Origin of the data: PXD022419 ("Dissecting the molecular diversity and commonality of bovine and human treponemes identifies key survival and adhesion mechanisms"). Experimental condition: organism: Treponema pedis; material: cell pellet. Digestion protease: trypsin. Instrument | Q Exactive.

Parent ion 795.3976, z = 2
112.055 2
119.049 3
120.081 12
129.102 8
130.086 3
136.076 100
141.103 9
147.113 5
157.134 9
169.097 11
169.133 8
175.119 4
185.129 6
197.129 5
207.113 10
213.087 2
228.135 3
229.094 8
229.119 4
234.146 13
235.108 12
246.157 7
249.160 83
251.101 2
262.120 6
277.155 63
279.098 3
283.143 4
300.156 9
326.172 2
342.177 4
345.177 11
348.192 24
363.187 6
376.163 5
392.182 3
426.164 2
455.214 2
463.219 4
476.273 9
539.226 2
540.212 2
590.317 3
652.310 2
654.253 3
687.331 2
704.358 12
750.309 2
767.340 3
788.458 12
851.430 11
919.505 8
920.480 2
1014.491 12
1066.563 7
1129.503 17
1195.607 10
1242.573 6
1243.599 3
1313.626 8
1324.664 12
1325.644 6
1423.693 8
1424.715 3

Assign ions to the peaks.
y1 +K = 147.113, y2 +S = 234.146, y3 +E = 363.187, y4 +I = 476.273, y5 +N = 590.317, y6 +N = 704.358, y7 +F = 851.430, y8 +Y = 1014.491, y11 +ALD = 1313.626, b2 +IY = 277.155, b3 +A = 348.192, y1-H2O = 129.102, y1-NH3 = 130.086, y3-H2O = 345.177, y6-NH3 = 687.331, a2 = 249.160, AL-CO internal = 157.134, AL internal = 185.129, YA-CO internal = 207.113, NI internal = 228.135, NN internal = 229.094, LD internal = 229.119, YA internal = 235.108, DY-CO internal = 251.101, FN internal = 262.120, DY internal = 279.098, ALD internal = 300.156, NNI internal = 342.177, FNN internal = 376.163, LDY internal = 392.182, DYF internal = 426.164, YALD internal = 463.219, YFNN internal = 539.226, DYFN internal = 540.212, F immonium = 120.081, Y immonium = 136.076

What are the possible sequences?
IYALDYFNNIESK
Match probability: 0.99
Next best: n/a

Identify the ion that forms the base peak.
You are looking at Y immonium at m/z 136.076, which corresponds to the immonium ion of tyrosine.